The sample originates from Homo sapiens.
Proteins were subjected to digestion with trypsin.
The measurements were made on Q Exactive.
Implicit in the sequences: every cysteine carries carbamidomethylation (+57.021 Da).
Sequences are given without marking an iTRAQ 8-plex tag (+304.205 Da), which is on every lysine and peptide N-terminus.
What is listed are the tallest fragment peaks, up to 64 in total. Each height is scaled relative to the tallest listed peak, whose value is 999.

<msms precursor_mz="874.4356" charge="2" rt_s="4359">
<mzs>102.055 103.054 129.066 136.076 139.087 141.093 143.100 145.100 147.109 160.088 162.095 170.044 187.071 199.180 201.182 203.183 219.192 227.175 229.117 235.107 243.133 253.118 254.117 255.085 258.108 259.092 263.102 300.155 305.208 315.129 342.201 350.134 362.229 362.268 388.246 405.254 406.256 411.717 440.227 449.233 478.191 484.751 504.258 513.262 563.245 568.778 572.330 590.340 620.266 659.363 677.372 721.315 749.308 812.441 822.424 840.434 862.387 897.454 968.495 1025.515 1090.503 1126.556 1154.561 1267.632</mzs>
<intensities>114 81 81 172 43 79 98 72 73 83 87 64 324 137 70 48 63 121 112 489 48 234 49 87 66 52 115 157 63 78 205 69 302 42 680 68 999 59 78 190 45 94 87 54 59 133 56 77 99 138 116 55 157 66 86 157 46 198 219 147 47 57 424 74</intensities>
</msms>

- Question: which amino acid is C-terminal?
  S, that is, serine.

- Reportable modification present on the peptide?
  None to report.

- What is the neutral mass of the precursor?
  By the relation M = (m/z − 1.00728) × 2, M is 1746.857 Da.

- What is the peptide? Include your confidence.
  TPSSYGAGELLDFS
Reliability: very strong
Lower-ranked matches: none

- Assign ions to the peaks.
  102.055  E immonium
129.066  internal GA
136.076  Y immonium
187.071  internal GE
199.180  internal LL-CO
227.175  internal LL
229.117  internal LD
235.107  y2-H2O
243.133  internal EL
253.118  y2
258.108  internal AGE
263.102  internal DF
300.155  internal GEL
305.208  intact tag
315.129  internal GAGE
342.201  internal LLD
350.134  y3-H2O
406.256  b1
563.245  internal PSSYGA
572.330  b3-H2O
590.340  b3
659.363  b4-H2O
677.372  b4
812.441  a5
822.424  b5-H2O
840.434  b5
897.454  b6
968.495  b7
1025.515  b8
1126.556  a9
1154.561  b9
1267.632  b10

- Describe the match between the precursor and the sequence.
  Error -3.0 ppm vs. calculated m/z 874.4382.

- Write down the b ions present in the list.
  b1, b3, b4, b5, b6, b7, b8, b9 and b10.